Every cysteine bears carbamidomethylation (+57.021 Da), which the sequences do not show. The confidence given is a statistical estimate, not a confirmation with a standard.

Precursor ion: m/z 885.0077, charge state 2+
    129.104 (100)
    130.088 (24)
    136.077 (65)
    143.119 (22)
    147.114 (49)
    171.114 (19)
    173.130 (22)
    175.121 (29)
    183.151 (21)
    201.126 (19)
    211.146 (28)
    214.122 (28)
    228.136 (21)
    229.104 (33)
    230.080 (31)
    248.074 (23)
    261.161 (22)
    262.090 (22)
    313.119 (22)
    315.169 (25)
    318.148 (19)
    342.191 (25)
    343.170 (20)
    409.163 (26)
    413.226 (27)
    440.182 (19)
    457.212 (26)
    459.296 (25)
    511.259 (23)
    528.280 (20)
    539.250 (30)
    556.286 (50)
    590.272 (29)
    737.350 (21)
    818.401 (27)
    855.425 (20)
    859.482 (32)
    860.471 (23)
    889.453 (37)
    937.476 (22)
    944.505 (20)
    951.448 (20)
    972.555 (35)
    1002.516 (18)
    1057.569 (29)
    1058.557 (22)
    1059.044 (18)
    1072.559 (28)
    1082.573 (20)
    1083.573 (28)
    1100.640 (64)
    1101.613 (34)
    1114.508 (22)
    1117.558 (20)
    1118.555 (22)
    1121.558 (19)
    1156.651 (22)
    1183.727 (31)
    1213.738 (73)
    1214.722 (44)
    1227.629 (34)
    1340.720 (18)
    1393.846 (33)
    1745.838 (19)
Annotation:
y_1 +K	147.114
y_5	459.296
y_9	859.482
y_10 +L	972.555
y_11 +Q	1100.640
y_12 +I	1213.738
b_3 +DGG	230.080
b_4 +L	343.170
b_5 +N	457.212
b_6 +V	556.286
y_1-H2O	129.104
y_1-NH3	130.088
b_5-NH3	440.182
b_6-NH3	539.250
a_4	315.169
a_6	528.280
GGL internal	228.136
Best hit: DGGLNVIQLETAVGAAIK (90%)
PTMs: none
Molecular formula: C77H133N21O26
Calculated monoisotopic mass: 1767.9731 Da
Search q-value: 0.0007
Taxon: Homo sapiens
Measured neutral mass: 1768.001 Da
Peptide ends: one end was not made by the enzyme

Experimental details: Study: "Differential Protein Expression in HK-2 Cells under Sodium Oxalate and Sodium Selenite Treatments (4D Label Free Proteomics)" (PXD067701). Taxonomy: Homo sapiens. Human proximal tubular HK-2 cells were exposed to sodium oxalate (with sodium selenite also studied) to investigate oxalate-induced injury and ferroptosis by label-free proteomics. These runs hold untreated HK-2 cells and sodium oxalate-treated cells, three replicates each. The sample was digested using trypsin. Run on Q Exactive, fragmented with HCD.